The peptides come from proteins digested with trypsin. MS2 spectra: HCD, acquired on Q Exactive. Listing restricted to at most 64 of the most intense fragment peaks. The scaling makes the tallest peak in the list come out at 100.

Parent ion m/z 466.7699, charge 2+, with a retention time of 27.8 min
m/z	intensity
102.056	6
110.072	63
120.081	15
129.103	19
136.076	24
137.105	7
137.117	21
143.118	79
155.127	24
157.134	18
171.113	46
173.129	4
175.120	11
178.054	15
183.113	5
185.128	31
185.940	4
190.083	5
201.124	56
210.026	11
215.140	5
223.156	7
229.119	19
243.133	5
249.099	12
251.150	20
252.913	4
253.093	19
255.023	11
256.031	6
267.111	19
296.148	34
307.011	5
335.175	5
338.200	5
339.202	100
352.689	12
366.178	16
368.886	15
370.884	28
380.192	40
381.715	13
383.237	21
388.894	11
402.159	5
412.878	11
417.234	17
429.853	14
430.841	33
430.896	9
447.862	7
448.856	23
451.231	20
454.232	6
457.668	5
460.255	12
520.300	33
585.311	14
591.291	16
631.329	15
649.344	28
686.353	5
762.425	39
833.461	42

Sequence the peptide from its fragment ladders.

The precursor is at m/z 466.7699, its charge is 2+, and its neutral mass is 931.525 Da.

Take water plus a proton (19.018) as the start and read the y series from the C-terminus:
y1 155.127: +136.109 = K(+8.01)
y3 383.237: +228.110 = a gap (could be D + L/I, or E + V, or M + P, in either order)
y4 520.300: +137.063 = H
y5 649.344: +129.044 = E
y6 762.425: +113.081 = L/I
y7 833.461: +71.036 = A
From the final y ion to the full peptide (MH+): 99.07 = V

Combined: VALEH[228.110 Da]K(+8.01). These steps give only the mass of each gap. Read L as L or I.

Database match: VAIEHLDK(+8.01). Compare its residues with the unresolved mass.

228.110 = LD (calculated 228.111)
The peptide's calculated mass is 931.522 Da.

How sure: secure
Interpreted peaks:
155.127  y1
383.237  y3
520.300  y4
649.344  y5
762.425  y6
381.715  y6²⁺
833.461  y7
417.234  y7²⁺
171.113  b2
137.117  y1-H2O
631.329  y5-H2O
143.118  a2
366.178  int(HLD)
380.192  int(IEH)
451.231  int(AIEH)
102.056  imm E
110.072  imm H